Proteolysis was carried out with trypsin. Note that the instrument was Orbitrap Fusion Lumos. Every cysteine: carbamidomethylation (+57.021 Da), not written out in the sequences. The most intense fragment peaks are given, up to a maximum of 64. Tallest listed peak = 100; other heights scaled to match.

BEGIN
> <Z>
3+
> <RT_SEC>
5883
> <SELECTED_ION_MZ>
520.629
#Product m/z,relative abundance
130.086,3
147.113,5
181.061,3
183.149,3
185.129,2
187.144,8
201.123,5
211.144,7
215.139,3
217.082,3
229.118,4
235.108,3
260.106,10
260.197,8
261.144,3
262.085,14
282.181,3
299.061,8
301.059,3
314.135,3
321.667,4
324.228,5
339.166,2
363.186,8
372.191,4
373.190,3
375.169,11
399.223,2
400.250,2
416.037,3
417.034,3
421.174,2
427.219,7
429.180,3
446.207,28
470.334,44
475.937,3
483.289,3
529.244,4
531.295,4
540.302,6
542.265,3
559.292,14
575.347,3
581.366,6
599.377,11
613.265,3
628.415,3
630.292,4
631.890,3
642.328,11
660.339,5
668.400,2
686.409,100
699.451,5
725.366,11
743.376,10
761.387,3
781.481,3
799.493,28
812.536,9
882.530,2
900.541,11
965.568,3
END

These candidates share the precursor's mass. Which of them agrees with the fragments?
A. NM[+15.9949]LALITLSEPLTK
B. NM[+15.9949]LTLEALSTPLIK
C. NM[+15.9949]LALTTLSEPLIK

(C)

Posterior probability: 0.99
Peak annotations:
130.086,y1-NH3
147.113,y1
183.149,internal-PL-CO
185.129,internal-LA
187.144,y3^2+
201.123,internal-LS
211.144,internal-PL
215.139,internal-LT
217.082,internal-SE
260.197,y2
262.085,b2
314.135,internal-SEP
324.228,internal-PLI
375.169,b3
400.250,y7^2+
427.219,internal-LSEP
429.180,b4-NH3
446.207,b4
470.334,y4
531.295,a5
542.265,b5-NH3
559.292,b5
581.366,y5-H2O
599.377,y5
642.328,b6-H2O
660.339,b6
668.400,y6-H2O
686.409,y6
743.376,b7-H2O
761.387,b7
781.481,y7-H2O
799.493,y7
882.530,y8-H2O
900.541,y8